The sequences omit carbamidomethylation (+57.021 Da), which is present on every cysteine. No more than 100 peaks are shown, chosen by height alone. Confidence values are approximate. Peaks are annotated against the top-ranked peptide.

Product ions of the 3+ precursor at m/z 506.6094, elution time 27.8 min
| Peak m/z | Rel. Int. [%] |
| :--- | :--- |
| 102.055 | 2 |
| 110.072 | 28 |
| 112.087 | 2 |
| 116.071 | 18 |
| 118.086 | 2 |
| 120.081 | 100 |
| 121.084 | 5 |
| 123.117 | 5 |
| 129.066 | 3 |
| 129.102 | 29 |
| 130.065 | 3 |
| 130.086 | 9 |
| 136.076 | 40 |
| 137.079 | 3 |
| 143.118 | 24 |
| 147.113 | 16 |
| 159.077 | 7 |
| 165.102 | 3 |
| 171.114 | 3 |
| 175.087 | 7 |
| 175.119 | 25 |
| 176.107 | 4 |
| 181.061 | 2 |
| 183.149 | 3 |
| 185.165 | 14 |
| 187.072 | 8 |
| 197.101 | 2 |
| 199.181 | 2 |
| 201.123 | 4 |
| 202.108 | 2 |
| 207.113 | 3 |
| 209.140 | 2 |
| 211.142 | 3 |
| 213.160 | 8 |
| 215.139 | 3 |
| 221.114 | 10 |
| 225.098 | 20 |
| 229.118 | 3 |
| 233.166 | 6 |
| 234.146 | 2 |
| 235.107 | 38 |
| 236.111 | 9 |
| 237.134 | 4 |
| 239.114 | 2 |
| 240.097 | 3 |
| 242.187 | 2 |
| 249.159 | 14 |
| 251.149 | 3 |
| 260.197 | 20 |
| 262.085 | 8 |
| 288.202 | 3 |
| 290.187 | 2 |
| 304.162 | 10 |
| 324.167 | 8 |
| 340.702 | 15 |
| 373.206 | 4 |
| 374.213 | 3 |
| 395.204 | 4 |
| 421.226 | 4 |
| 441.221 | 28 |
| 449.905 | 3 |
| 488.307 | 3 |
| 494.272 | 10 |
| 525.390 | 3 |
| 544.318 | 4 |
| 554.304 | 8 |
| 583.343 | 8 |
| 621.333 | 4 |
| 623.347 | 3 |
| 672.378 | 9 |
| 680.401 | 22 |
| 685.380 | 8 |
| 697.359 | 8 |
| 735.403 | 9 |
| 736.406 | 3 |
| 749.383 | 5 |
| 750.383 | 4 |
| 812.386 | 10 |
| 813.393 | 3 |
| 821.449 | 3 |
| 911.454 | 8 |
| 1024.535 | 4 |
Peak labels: y1+ (175.119), y2+ (304.162), y3+ (441.221), y3++ (221.114), y4+ (554.304), y5+ (697.359), y6+ (812.386), y7+ (911.454), y8+ (1024.535), y11+++ (449.905), b2+ (171.114), b4+ (395.204), b5+ (494.272), b8+ (821.449), a2+ (143.118), internal SHV (324.167), imm. E (102.055), imm. H (110.072), imm. R-NH3 (112.087), y6+ M+1 (813.393)
Potential peptides:
* GISHVIVDE(+14.02)IHER - 90%
Modifications: methylation on E9; Molecular formula: C66H108N20O21; Bond coverage: 10 of 12; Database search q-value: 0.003; Precursor neutral mass: 1516.806 Da; Residues whose order the peaks leave open: G1-I2, S3-H4

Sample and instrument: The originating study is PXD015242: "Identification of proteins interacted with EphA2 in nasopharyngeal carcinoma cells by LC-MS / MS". Sampled organism(s): Homo sapiens. The study sought proteins that interact with the receptor tyrosine kinase EphA2 in nasopharyngeal carcinoma cells. EphA2 complexes were co-immunoprecipitated from 5-8F cell lysates, resolved by SDS-PAGE, and the whole lane was cut into bands of different molecular weight; each band was analysed by LC-MS/MS in three replicates. The sample: strain: 5-8F nasopharyngeal carcinoma cell line; material: cell lysate; health: nasopharyngeal carcinoma; extract: anti-EphA2 co-immunoprecipitate, SDS-PAGE in-gel tryptic digest. Proteins were subjected to digestion with trypsin. Fragmentation by HCD; spectra measured on Q Exactive.